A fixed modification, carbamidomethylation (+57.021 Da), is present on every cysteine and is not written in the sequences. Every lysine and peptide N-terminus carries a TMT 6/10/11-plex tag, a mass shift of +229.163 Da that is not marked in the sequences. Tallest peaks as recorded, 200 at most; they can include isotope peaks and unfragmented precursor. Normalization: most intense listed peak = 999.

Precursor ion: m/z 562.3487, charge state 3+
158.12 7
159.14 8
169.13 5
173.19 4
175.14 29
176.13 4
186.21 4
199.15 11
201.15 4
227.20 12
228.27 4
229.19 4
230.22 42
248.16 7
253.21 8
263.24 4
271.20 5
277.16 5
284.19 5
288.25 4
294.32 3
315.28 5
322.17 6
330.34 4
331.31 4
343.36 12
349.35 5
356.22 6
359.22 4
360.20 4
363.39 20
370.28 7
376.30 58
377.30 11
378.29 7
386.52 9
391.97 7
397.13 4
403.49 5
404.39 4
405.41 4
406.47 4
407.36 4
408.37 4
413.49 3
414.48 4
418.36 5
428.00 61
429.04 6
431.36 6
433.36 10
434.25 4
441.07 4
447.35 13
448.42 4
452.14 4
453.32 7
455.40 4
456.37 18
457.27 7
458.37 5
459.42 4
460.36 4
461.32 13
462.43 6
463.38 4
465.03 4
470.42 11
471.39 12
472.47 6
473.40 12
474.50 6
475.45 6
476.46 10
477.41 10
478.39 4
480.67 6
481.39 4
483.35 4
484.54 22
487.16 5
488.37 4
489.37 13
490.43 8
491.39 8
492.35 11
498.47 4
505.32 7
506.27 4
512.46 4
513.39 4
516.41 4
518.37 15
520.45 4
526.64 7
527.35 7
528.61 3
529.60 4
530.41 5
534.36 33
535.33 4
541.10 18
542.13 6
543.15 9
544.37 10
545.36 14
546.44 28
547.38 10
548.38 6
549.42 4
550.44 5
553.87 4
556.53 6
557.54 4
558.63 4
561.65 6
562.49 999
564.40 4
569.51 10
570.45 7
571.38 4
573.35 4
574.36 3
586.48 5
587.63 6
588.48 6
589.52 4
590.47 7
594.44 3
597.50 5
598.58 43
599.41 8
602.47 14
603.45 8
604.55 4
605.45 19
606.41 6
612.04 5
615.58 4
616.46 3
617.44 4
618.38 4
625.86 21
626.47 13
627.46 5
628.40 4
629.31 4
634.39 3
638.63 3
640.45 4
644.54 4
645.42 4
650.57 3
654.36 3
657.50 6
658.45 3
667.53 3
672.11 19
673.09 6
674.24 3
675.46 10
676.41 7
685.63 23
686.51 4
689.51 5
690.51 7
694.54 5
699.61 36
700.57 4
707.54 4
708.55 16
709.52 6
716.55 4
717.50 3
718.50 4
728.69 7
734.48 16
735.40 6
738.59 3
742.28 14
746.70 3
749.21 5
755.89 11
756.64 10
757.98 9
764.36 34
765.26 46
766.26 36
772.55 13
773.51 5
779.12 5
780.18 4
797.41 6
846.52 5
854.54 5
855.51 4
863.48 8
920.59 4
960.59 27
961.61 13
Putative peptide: LILRPEELGFLR 0.99
Formula: C76[13C]4H134N19[15N]O19 | Monoisotopic mass: 1684.0239 Da | Precursor mass error: +0.2 ppm | Bonds covered: 11 of 11 | Protein match: ATP-dependent RNA helicase DDX18 (DDX18, Q9NVP1) | Protein positions: 528-539 | Species: Homo sapiens | Residues whose order the peaks leave open: none
Peak assignments:
175.14 → y1
288.25 → y2
492.35 → y4
605.45 → y5
734.48 → y6
863.48 → y7
960.59 → y8
672.11 → y11^2
343.36 → b1
456.37 → b2
569.51 → b3
363.39 → b4^2
476.46 → b6^2
541.10 → b7^2
625.86 → b9^2
699.61 → b10^2
158.12 → y1-NH3
708.55 → b4-NH3
315.28 → a1
457.27 → b2 iso1
606.41 → y5 iso1
709.52 → b4-NH3 iso1
735.40 → y6 iso1
961.61 → y8 iso1

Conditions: The biological material was derived from Homo sapiens. The protein sample was treated with trypsin for digestion. Setup: Orbitrap Fusion, HCD. MS2 resolution: low (0.5 m/z tolerance).